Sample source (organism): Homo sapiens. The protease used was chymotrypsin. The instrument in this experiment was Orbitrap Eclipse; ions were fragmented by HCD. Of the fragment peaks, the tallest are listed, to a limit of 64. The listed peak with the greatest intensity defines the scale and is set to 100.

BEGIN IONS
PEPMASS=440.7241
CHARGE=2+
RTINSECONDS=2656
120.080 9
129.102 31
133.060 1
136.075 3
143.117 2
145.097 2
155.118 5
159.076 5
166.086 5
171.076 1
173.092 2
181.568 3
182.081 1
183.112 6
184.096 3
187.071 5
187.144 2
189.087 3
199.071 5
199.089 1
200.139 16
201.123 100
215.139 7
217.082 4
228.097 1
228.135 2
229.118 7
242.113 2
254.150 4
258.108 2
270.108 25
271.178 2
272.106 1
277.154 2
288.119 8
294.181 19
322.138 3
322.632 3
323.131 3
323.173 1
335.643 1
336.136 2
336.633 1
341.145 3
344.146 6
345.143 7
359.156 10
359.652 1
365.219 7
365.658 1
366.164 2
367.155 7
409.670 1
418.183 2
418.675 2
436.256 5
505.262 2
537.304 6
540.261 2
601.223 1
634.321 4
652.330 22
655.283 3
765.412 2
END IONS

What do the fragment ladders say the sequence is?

The precursor sits at m/z 440.7241 with charge 2+, so the neutral mass is 879.434 Da.

The y series goes from the C-terminus, and its starting value is water plus a proton (19.018):
y1 166.086: +147.068 = F
y2 294.181: +128.095 = K
y3 365.219: +71.038 = A
y4 436.256: +71.037 = A
y5 537.304: +101.048 = T
y6 652.330: +115.026 = D
y7 765.412: +113.082 = L/I
The last y ion falls 115.03 short of MH+, which corresponds to D

b series read N-terminus first; origin at a proton (1.007):
b2 229.118: +228.111 = possibly D + L/I, or E + V, or M + P (order not shown)
b3 344.146: +115.028 = D

The assignment is DIDTAAKF, and calculation gives its mass as 879.434 Da. The mass differences alone cannot distinguish L from I.

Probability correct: 99%
Annotated peaks:
- immonium F, 120.080
- int(TA-CO), 145.097
- y1, 166.086
- int(TA), 173.092
- int(DT-CO), 189.087
- int(DT-H2O), 199.071
- int(AK), 200.139
- a2, 201.123
- int(DT), 217.082
- b2, 229.118
- int(DTA-H2O), 270.108
- int(AAK), 271.178
- y2-NH3, 277.154
- int(DTA), 288.119
- y2, 294.181
- b3, 344.146
- int(DTAA), 359.156
- y3, 365.219
- y4, 436.256
- y5, 537.304
- y6-H2O, 634.321
- y6, 652.330
- y7, 765.412